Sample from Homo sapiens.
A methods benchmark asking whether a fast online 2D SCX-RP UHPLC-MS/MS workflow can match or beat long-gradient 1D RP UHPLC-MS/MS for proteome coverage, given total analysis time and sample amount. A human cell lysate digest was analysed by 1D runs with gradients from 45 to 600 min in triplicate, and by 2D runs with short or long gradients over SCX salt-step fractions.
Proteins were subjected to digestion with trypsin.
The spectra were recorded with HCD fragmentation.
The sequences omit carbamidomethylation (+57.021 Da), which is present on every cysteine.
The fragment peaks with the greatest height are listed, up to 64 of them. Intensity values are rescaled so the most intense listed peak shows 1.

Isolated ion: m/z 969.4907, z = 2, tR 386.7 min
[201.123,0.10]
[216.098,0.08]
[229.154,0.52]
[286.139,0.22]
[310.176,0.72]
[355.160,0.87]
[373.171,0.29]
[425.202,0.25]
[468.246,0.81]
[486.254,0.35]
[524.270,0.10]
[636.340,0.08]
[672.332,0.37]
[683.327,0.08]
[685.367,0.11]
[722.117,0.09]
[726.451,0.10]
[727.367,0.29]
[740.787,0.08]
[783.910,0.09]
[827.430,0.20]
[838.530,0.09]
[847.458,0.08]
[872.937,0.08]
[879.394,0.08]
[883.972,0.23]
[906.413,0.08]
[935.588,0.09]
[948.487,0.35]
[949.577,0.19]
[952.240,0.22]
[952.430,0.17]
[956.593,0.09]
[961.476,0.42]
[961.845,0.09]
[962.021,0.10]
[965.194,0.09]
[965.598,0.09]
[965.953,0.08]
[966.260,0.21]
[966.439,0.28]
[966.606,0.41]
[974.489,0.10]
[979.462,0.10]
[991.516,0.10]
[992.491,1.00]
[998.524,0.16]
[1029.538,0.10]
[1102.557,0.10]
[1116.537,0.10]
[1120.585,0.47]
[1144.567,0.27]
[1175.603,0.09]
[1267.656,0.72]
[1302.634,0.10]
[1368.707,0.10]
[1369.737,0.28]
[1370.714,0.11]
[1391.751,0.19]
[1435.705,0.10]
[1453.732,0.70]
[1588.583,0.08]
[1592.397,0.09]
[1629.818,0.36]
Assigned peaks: {"y2 +YK": 310.176, "y3 +D": 425.202, "y4 +V": 524.270, "y8": 992.491, "y9 +K": 1120.585, "y10 +F": 1267.656, "y11 +W": 1453.732, "y11++": 727.367, "y12++ +L": 783.910, "y13++ +S": 827.430, "y14++ +I": 883.972, "y8-H2O": 974.489, "y11-H2O": 1435.705, "internal PEELVD": 683.327}
Call: [+42.0106]-EISLWFKPEELVDYK
Confidence: confident, 99%
Calculated monoisotopic mass: 1936.9822 Da
Bond coverage: 10 of 14
Source protein: Nucleoside diphosphate kinase B (NME2, P22392)
Precursor neutral mass: 1936.967 Da
Residues the ladder does not order: P8-L11, Y14-K15